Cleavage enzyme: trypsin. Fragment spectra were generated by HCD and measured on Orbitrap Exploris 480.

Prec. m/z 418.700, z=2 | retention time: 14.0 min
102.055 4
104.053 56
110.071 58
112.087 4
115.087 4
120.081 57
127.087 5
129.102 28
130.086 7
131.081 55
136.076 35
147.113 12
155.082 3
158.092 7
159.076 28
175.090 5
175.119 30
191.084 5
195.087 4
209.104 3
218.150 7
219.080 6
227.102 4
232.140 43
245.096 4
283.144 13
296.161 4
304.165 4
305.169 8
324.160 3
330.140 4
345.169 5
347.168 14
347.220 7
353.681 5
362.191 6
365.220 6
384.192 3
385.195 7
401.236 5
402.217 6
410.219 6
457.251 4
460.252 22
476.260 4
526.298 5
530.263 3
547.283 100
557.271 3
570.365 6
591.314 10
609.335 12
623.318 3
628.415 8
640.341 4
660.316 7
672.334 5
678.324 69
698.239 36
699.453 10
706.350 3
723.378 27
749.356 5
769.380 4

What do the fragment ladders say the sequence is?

The precursor m/z of 418.700 at charge 2+ translates to a neutral mass of 835.385 Da.

Take water plus a proton (19.018) as the start and read the y series from the C-terminus:
y1 175.119: +156.101 = R
y2 232.140: +57.021 = G
y3 347.168: +115.028 = D
y4 460.252: +113.084 = L/I
y5 547.283: +87.031 = S
y6 678.324: +131.041 = M
y7 749.356: +71.032 = A
Last y ion to MH+: 87.04 = S

The matching peptide is SAMSLDGR; 835.386 Da is its calculated mass. Note that the steps do not separate L from I.

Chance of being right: 0.99
Fragment assignments:
175.119,y1
232.140,y2
347.168,y3
460.252,y4
547.283,y5
678.324,y6
749.356,y7
159.076,b2
158.092,y1-NH3
330.140,y3-NH3
660.316,y6-H2O
131.081,a2
191.084,internal MS-CO
219.080,internal MS
104.053,imm(M)
112.087,imm(R-NH3)